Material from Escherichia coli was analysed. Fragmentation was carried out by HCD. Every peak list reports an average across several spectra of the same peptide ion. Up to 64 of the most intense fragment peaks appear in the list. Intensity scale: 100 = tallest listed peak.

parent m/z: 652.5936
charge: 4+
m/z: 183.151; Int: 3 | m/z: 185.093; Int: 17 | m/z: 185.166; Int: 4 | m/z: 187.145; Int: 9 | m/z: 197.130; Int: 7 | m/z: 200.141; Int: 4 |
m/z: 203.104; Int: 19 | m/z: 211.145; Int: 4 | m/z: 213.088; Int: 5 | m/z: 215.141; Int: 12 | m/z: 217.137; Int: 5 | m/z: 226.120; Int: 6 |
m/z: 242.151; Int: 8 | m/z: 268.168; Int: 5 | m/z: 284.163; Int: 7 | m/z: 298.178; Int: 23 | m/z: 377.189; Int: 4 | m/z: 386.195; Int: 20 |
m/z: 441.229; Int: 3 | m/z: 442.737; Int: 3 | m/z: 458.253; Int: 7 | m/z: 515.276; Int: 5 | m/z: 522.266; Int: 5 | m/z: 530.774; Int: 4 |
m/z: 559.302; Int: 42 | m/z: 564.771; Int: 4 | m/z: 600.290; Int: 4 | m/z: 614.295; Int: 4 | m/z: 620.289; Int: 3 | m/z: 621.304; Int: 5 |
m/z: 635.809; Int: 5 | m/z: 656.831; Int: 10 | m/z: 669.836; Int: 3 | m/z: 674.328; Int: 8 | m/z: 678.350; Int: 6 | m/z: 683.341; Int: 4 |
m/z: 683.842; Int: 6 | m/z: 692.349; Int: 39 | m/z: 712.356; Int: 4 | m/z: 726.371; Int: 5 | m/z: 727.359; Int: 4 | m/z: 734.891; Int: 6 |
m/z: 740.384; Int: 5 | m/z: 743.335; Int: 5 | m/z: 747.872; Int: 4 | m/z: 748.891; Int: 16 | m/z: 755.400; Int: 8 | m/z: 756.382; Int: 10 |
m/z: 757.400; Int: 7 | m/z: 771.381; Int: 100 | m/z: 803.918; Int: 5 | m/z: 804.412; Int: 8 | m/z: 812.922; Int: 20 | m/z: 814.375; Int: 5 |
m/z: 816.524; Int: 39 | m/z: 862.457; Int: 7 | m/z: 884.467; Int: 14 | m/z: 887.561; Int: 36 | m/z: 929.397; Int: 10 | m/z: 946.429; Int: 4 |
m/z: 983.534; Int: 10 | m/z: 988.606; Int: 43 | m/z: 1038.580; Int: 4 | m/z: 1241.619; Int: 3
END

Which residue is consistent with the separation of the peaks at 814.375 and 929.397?
Measured gap 115.022 versus residue mass 115.027: a match to aspartate (D).

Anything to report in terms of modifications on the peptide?
None.

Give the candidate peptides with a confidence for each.
QRAEEEADKAIAALQVLPDTPWR
How sure: 0.99
Alternatives: none close

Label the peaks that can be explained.
y3 +PWR = 458.253 | y4 +T = 559.302 | y5 +D = 674.328 | y6 +P = 771.381 | y6++ = 386.195 | y7 +L = 884.467 | y7++ = 442.737 | y8 +V = 983.534 | b5 = 614.295 | b6 +E = 743.335 | b7 +A = 814.375 | b8 +D = 929.397 | b10++ +KA = 564.771 | b11 +I = 1241.619 | b12++ +A = 656.831 | b13++ +A = 692.349 | b14++ +L = 748.891 | b15++ +Q = 812.922 | b16++ +V = 862.457 | y3-NH3 = 441.229 | y6-H2O++ = 377.189 | b13-H2O++ = 683.341 | b13-NH3++ = 683.842 | b14-NH3++ = 740.384 | b15-H2O++ = 803.918 | b15-NH3++ = 804.412 | internal LP-CO = 183.151 | internal PD-CO = 185.093 | internal KA = 200.141 | internal LP = 211.145 | internal PD = 213.088 | internal LQ = 242.151